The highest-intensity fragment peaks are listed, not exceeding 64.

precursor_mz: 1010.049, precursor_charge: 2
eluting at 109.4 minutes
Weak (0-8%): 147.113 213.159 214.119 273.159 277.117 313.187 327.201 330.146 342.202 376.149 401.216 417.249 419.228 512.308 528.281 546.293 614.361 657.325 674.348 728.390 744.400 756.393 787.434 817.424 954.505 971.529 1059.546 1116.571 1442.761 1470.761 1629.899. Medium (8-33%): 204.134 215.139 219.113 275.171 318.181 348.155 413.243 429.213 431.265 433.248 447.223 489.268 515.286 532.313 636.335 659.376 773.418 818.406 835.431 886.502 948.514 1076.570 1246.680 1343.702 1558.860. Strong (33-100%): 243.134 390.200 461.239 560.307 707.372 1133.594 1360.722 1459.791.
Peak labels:
* 147.113 = y1 +K
* 204.134 = y2 +G
* 275.171 = y3 +A
* 489.268 = y5 +VD
* 636.335 = y6 +F
* 707.372 = y7 +A
* 835.431 = y8 +Q
* 948.514 = y9 +L
* 1076.570 = y10 +Q
* 1133.594 = y11 +G
* 1246.680 = y12 +L
* 1360.722 = y13 +N
* 1459.791 = y14 +V
* 1558.860 = y15 +V
* 243.134 = b2 +LE
* 390.200 = b3 +F
* 461.239 = b4 +A
* 560.307 = b5 +V
* 659.376 = b6 +V
* 773.418 = b7 +N
* 886.502 = b8 +L
* 1629.899 = b15
* 817.424 = y8-H2O
* 818.406 = y8-NH3
* 1059.546 = y10-NH3
* 1116.571 = y11-NH3
* 1343.702 = y13-NH3
* 1442.761 = y14-NH3
* 756.393 = b7-NH3
* 215.139 = a2
* 433.248 = a4
* 532.313 = a5
* 214.119 = internal-VN
* 219.113 = internal-FA
* 277.117 = internal-EF
* 313.187 = internal-VVN
* 318.181 = internal-FAV
* 327.201 = internal-VNL
* 330.146 = internal-EFA-H2O
* 348.155 = internal-EFA
* 417.249 = internal-FAVV
* 447.223 = internal-EFAV
Best match: LEFAVVNLGQLQAFVDAGK (0.99)
PTMs: none; Chemical formula: C93H147N23O27; Theoretical neutral mass: 2018.0837 Da; Explained intensity: 88%; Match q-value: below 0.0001; Protein's organism: Paracoccus denitrificans; Measured neutral mass: 2018.083 Da; Residues the ladder does not order: L1-E2

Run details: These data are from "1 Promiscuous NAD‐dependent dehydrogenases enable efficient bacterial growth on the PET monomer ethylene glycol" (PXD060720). Taxon: Paracoccus denitrificans SD1. Conditions of this sample: material: cells. Proteins were cut into peptides with trypsin. The fragmentation method was HCD, and the measurements were made on Orbitrap Exploris 480.